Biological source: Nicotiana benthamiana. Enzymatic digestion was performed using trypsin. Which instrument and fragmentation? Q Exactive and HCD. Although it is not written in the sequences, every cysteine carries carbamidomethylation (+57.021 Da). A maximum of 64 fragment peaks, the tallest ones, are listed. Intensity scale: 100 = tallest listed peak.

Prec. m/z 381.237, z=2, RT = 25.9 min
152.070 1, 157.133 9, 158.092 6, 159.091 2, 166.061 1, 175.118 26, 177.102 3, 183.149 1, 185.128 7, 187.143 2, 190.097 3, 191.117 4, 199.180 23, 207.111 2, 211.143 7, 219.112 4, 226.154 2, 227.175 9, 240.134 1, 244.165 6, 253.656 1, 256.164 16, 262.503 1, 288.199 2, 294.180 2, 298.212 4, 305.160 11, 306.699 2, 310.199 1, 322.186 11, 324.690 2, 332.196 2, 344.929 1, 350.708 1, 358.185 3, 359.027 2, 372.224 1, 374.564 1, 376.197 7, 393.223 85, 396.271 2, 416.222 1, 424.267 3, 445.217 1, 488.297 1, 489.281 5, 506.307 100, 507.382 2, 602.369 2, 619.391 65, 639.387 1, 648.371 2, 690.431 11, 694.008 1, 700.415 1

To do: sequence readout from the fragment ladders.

The precursor has m/z 381.237 and charge 2+, which gives a neutral mass of 760.459 Da.

Starting from water plus a proton (19.018), the y series reads from the C-terminus:
y1 175.118: +156.100 = R
y2 322.186: +147.068 = F
y3 393.223: +71.037 = A
y4 506.307: +113.084 = L/I
y5 619.391: +113.084 = L/I
y6 690.431: +71.040 = A
Going from the last y ion to the whole peptide (MH+): 71.04 = A

The matching peptide is AALLAFR; 760.460 Da is its calculated mass. The mass differences alone cannot distinguish L from I.

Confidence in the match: 99%
Ion assignments: AL-CO internal at 157.133, y1-NH3 at 158.092, y1 at 175.118, AL internal at 185.128, AF-CO internal at 191.117, LL-CO internal at 199.180, AF internal at 219.112, LL internal at 227.175, y4^2 at 253.656, b3 at 256.164, ALL internal at 298.212, y2-NH3 at 305.160, y5^2 at 310.199, y2 at 322.186, LAF internal at 332.196, y3-NH3 at 376.197, y3 at 393.223, y4-H2O at 488.297, y4-NH3 at 489.281, y4 at 506.307, y5-NH3 at 602.369, y5 at 619.391, y6 at 690.431